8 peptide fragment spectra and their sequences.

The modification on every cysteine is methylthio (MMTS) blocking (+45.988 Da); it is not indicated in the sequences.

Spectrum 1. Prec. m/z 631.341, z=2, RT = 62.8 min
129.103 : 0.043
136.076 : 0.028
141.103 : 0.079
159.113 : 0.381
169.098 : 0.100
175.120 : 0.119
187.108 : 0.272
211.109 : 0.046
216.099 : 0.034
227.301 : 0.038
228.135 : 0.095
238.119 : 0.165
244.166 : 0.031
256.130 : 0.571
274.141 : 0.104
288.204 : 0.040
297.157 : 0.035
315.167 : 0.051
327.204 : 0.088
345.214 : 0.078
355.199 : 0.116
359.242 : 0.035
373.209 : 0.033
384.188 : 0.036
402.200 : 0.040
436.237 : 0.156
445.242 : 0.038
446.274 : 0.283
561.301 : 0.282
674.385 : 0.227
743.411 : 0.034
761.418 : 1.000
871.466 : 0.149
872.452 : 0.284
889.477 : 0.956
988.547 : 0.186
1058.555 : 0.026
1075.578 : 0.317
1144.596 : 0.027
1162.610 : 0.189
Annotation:
159.113	a2
169.098	b2-H2O
175.120	y1
187.108	b2
216.099	int QS
228.135	int VQ
256.130	b3-H2O
274.141	b3
288.204	y2
297.157	int SVQ-H2O
315.167	int SVQ
345.214	a4
355.199	b4-H2O
359.242	y3
373.209	b4
402.200	int SSVQ
436.237	y8-H2O^2+
445.242	y8^2+
446.274	y4
561.301	y5
674.385	y6
743.411	y7-H2O
761.418	y7
871.466	y8-H2O
872.452	y8-NH3
889.477	y8
988.547	y9
1058.555	y10-NH3
1075.578	y10
1144.596	y11-H2O
1162.610	y11
Possible peptides:
- VSSVQSLDSALR (0.99)
Explained intensity: 92% | Observed mass: 1260.667 Da

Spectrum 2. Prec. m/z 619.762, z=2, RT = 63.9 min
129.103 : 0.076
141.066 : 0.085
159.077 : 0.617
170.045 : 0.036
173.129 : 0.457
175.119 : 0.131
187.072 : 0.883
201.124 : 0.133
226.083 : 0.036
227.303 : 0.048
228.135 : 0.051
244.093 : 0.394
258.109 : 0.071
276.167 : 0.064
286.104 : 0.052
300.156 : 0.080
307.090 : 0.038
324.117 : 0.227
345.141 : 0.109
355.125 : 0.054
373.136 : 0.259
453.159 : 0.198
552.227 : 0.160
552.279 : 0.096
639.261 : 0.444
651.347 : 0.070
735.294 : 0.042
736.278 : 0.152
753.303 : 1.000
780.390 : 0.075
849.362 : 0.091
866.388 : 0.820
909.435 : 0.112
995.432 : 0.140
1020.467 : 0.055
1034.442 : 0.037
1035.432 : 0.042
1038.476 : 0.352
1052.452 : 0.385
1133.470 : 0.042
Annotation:
159.077	a2
175.119	y1
187.072	b2
226.083	b3-H2O
228.135	int LN
244.093	b3
258.109	int AGE
300.156	int GEL
307.090	y2-NH3
324.117	y2
345.141	a4
355.125	b4-H2O
373.136	b4
453.159	y3
552.227	y4
639.261	y5
735.294	y6-H2O
736.278	y6-NH3
753.303	y6
849.362	y7-NH3
866.388	y7
995.432	y8
1034.442	y9-H2O
1035.432	y9-NH3
1052.452	y9
Possible peptides:
- DAGELNSVECR (0.99)
Explained intensity: 79% | Observed mass: 1237.509 Da

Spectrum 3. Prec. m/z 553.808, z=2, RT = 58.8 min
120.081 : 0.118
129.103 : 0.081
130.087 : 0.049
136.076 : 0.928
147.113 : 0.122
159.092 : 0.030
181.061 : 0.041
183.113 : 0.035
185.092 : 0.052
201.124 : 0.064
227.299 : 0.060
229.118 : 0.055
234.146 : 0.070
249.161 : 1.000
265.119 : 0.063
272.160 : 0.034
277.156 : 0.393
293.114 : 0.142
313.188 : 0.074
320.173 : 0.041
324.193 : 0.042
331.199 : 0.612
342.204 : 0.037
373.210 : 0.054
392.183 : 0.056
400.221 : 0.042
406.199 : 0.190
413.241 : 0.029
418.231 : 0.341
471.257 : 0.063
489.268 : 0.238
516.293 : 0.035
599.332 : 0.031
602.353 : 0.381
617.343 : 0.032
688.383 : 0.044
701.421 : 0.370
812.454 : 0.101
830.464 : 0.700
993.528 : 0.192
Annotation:
129.103	y1-H2O
130.087	y1-NH3
136.076	Imm-Y
147.113	y1
185.092	int SP
201.124	int EV-CO
229.118	int EV
234.146	y2
249.161	a2
265.119	int YE-CO
272.160	int LAS
277.156	b2
293.114	int YE
313.188	y3-H2O
324.193	int EVL-H2O
331.199	y3
342.204	int EVL
392.183	int YEV
400.221	y4-H2O
406.199	b3
413.241	int EVLA
418.231	y4
471.257	y5-H2O
489.268	y5
602.353	y6
701.421	y7
812.454	y8-H2O
830.464	y8
993.528	y9
Possible peptides:
- LYEVLASPSK (0.99)
Explained intensity: 93% | Observed mass: 1105.601 Da

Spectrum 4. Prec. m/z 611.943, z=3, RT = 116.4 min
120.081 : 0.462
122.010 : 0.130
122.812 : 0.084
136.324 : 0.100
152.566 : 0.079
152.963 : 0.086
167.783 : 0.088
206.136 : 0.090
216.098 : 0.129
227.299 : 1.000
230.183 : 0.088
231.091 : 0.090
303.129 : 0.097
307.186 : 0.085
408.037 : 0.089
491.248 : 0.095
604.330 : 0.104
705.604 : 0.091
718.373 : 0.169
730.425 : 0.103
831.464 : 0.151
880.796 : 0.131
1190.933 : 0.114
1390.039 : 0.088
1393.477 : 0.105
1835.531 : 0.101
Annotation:
120.081	Imm-F
216.098	b2
303.129	b3
491.248	y4
604.330	y5
718.373	y6
831.464	y7
Possible peptides:
- TNSFEQFCINLTNEK (0.90)
Explained intensity: 31% | Observed mass: 1832.807 Da

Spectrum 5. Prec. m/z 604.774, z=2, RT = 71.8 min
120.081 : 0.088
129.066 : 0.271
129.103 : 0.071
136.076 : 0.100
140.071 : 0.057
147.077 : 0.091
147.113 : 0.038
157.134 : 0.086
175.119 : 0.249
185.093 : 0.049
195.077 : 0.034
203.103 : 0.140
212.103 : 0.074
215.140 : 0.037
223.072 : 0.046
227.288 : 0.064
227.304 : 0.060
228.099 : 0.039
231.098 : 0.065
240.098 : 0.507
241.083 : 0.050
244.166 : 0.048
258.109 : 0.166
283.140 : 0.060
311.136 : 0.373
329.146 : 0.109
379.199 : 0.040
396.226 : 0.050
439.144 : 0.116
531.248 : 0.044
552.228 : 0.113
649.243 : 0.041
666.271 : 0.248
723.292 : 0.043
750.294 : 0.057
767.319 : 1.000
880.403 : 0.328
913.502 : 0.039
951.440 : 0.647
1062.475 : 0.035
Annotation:
175.119	y1
215.140	int IT
240.098	b2-H2O
241.083	b2-NH3
258.109	b2
311.136	b3-H2O
329.146	b3
439.144	y3
531.248	y9-H2O^2+
552.228	y4
649.243	y5-NH3
666.271	y5
750.294	y6-NH3
767.319	y6
880.403	y7
951.440	y8
1062.475	y9-NH3
Possible peptides:
- EQAITNLCDR (0.99)
Explained intensity: 71% | Observed mass: 1207.533 Da

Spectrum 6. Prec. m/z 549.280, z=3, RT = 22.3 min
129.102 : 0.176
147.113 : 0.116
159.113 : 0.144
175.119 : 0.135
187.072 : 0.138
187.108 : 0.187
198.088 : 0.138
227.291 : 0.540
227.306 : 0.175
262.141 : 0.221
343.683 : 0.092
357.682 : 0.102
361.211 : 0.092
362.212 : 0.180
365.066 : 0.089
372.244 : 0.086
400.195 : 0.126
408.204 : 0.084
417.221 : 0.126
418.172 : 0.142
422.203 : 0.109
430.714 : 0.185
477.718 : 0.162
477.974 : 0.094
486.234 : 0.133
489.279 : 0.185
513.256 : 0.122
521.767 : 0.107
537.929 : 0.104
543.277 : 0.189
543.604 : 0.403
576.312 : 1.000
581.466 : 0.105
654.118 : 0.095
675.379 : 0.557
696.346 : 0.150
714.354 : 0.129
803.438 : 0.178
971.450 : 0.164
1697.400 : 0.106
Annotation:
159.113	int VS-CO
175.119	y1
187.072	int GE
187.108	int VS
357.682	b6^2+
400.195	b3
422.203	b7^2+
477.718	b8-NH3^2+
486.234	b8^2+
489.279	y4
543.277	parent-H2O^3+
543.604	parent-NH3^3+
576.312	y5
675.379	y6
696.346	b6-H2O
714.354	b6
803.438	y7
971.450	b8
Possible peptides:
- RENKGEEQVSTVNR (0.99)
Explained intensity: 57% | Observed mass: 1644.818 Da

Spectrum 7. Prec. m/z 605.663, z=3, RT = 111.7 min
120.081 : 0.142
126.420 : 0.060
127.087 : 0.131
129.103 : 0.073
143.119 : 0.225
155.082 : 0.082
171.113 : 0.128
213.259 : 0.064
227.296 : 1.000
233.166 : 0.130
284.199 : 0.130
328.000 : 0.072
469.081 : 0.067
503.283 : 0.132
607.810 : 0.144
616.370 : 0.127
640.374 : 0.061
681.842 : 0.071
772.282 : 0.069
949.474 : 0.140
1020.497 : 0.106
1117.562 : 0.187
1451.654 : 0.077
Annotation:
120.081	Imm-F
127.087	int GP-CO
129.103	y1-H2O
143.119	a2
155.082	int GP
171.113	b2
284.199	b3
503.283	y5
607.810	y12^2+
616.370	y6
949.474	y9
1020.497	y10
1117.562	y11
Possible peptides:
- GIIFLGPPADSMIALGDK (0.90)
Explained intensity: 51% | Observed mass: 1813.967 Da

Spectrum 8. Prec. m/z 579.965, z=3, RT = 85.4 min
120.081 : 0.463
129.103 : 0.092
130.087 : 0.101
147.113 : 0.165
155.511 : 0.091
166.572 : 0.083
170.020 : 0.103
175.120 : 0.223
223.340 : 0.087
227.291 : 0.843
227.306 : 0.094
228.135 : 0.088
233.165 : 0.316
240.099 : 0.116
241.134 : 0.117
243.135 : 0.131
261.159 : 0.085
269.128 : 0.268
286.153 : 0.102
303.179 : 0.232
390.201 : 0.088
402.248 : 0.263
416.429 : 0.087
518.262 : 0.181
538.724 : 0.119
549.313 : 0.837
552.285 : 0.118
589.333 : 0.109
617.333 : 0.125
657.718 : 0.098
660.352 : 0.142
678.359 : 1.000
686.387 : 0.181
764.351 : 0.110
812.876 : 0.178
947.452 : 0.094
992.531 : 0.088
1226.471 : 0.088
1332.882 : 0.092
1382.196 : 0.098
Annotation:
120.081	Imm-F
175.120	y1
228.135	int QV
233.165	a2
243.135	int IE
261.159	b2
286.153	y2-NH3
303.179	y2
390.201	b3
402.248	y3
518.262	b4
549.313	y4
552.285	y9-H2O^2+
589.333	a5
617.333	b5
660.352	y5-H2O
678.359	y5
947.452	b8
992.531	y8
Possible peptides:
- FIEQVESNIEFVQR (0.99)
Explained intensity: 59% | Observed mass: 1736.873 Da

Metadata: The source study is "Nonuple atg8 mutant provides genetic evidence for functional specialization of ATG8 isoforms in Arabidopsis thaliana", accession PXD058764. The biological source of the sample is Arabidopsis thaliana. Recorded for this sample: strain: Col-0; material: seedlings, 7-day-old; extract: streptavidin pull-down of biotinylated proteins, on-bead trypsin digest. Enzyme: trypsin. Note that the data were acquired on Orbitrap Exploris 480 with HCD fragmentation.